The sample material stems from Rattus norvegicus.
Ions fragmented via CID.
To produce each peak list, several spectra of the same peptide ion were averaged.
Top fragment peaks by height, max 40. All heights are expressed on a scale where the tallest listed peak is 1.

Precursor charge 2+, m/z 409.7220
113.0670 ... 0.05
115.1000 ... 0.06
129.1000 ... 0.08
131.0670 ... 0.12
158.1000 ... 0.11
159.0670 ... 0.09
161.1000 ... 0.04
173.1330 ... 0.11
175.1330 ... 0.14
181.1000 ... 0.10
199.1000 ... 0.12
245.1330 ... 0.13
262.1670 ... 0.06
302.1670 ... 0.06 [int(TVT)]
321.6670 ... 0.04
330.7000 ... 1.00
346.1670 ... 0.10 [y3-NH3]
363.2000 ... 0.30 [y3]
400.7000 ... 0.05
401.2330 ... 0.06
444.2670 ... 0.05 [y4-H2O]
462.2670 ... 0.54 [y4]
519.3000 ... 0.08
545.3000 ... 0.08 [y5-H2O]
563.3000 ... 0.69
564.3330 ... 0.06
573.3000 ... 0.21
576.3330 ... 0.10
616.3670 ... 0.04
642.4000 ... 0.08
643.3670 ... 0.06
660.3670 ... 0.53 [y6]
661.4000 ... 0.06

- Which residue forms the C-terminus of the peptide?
  R, that is, arginine.

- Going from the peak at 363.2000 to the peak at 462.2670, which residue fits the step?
  The difference is 99.0670, which corresponds to valine (V), residue mass 99.0684.

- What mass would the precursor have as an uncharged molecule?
  It is 817.429 Da, since (m/z − 1.00728) × 2 gives that value.

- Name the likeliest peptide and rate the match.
  ASPTVTSR [99%]

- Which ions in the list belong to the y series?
  y3, y4 and y6.

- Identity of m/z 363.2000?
  Identity of m/z 363.2000: y3 - the last 3 residues (TSR), charge 1+.